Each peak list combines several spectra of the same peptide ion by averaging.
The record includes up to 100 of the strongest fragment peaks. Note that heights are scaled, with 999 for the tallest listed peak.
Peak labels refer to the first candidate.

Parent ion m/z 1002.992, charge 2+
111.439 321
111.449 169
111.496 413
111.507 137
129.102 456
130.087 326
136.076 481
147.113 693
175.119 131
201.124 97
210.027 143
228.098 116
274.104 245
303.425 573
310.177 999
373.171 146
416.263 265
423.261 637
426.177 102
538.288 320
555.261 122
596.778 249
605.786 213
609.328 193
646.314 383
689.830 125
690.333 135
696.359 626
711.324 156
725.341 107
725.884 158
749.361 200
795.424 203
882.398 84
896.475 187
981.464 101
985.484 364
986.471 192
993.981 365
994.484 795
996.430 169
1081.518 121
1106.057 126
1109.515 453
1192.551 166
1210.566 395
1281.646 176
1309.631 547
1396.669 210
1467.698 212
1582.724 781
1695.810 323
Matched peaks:
y_1 +K: 147.113
y_2 +Y: 310.177
y_3 +L: 423.261
y_4 +D: 538.288
y_5 +A: 609.328
y_6 +S: 696.359
y_7 +V: 795.424
y_8 +T: 896.475
y_13 2+: 725.884
b_3 +Q[-17.0265]WQ: 426.177
b_5 +ER: 711.324
b_8 +GNN: 996.430
b_9 +L: 1109.515
b_9 2+: 555.261
b_10 +T: 1210.566
b_10 2+: 605.786
b_11 +V: 1309.631
b_12 +S: 1396.669
b_13 +A: 1467.698
b_14 +D: 1582.724
b_15 +L: 1695.810
y_1-H2O: 129.102
y_1-NH3: 130.087
b_10-H2O: 1192.551
b_10-H2O 2+: 596.778
b_11-H2O 2+: 646.314
b_12-H2O 2+: 689.830
b_13-H2O 2+: 725.341
a_9: 1081.518
a_11: 1281.646
precursor-H2O 2+: 993.981
precursor-NH3 2+: 994.484
internal-TV: 201.124
internal-SAD: 274.104
internal-VSAD: 373.171
imm Y: 136.076
b_12-H2O 2+ iso1: 690.333
Peptide matches: {"Q[-17.0265]WQERGNNLTVSADLYK": "99%"}
Molecular formula: C88H133N25O29; Monoisotopic mass: 2003.9701 Da; Explained intensity: 78%; Backbone bonds with an ion: 12 of 16; Source protein: Protein YdgH (ydgH, P76177); Taxon: Escherichia coli; Stretches of unproven order: Q1-Q3, G6-N8

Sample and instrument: Sampled organism(s): Escherichia coli. Fragmented using HCD.